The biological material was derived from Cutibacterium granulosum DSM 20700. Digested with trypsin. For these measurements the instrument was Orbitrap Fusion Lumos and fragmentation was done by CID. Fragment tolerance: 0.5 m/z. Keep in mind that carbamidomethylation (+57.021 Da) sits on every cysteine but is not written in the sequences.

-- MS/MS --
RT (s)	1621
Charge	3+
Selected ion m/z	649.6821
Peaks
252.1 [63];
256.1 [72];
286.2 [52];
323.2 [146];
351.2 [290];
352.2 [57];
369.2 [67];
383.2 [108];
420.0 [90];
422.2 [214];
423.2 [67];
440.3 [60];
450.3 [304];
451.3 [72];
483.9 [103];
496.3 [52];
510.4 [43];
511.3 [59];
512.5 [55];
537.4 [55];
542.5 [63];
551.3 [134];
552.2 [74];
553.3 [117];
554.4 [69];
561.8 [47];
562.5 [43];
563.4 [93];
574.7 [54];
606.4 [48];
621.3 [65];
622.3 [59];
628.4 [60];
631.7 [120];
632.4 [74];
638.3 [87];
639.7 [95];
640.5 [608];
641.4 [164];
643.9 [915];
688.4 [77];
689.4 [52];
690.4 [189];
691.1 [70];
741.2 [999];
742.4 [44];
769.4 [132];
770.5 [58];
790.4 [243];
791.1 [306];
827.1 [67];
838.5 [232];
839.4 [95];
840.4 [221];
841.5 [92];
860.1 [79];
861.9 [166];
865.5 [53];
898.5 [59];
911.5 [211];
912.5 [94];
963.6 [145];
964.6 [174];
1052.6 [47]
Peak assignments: [(640.5, "y6+"), (838.5, "y8+"), (483.9, "y9++"), (561.8, "y11++"), (690.4, "y14++"), (790.4, "y16++"), (861.9, "y18++"), (351.2, "b4-NH3+"), (450.3, "b5-NH3+"), (963.6, "b11-H2O+"), (420.0, "y8++ or y4+"), (551.3, "b6-NH3+ or y17+++"), (741.2, "y7+ or y15++"), (643.9, "precursor-H2O+++"), (352.2, "b4-NH3+ 13C"), (451.3, "b5-NH3+ 13C"), (641.4, "y6+ 13C"), (839.4, "y8+ 13C")]
Candidate: QPAAVTGTVGVKPTYGGTSR
Confidence: highly likely
Alternatives: nothing close
Chemical formula: C84H139N25O28 | Bonds covered: 7 of 19 | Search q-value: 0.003 | Measured neutral mass: 1946.024 Da